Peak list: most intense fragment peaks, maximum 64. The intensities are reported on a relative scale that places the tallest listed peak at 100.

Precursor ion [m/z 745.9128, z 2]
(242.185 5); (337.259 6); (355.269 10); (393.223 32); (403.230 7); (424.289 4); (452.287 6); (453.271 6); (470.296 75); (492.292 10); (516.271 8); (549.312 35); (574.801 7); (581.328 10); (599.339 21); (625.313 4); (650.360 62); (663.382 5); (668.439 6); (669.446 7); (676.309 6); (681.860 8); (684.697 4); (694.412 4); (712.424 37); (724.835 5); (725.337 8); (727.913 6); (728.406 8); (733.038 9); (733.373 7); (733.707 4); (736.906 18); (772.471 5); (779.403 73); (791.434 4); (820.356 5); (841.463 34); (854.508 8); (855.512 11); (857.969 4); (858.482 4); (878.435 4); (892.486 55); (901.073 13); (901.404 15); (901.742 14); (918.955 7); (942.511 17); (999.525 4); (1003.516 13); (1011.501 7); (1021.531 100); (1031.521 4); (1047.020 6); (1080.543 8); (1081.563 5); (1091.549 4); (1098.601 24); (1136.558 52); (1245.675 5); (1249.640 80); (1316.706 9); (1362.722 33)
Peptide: KILDEIQ(+0.98)TGVFAR
Estimated confidence: 99%
Runners-up: none
Modifications: deamidation on Q7 | Monoisotopic mass: 1489.8140 Da | Precursor mass error: -2.0 ppm | Intensity explained: 78% | Bonds covered: 12 of 12 | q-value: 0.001 | Observed mass: 1489.811 Da | Residues the ladder does not order: none
Interpreted peaks: y3 393.22 | y4 492.29 | y5 549.31 | y6 650.36 | y7 779.40 | y8 892.49 | y9 1021.53 | y10 1136.56 | y11 1249.64 | y12 1362.72 | y12^2 681.86 | b2 242.19 | b3 355.27 | b4 470.30 | b5 599.34 | b6 712.42 | b7 841.46 | b8 942.51 | b9 999.53 | b10 1098.60 | b11 1245.68 | b12 1316.71 | y9-H2O 1003.52 | b3-H2O 337.26 | b4-H2O 452.29 | b4-NH3 453.27 | b5-H2O 581.33 | b6-H2O 694.41 | precursor-H2O^2 736.91

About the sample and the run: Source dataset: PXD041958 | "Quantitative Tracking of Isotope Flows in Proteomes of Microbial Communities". Sample conditions: organism: acid mine drainage microbial community; material: biofilm; time: time point 0; setting: laboratory bioreactor, 40 °C, aerobic. Cleaved with trypsin. Peptides were fragmented with CID and the spectra were recorded on LTQ Orbitrap Velos.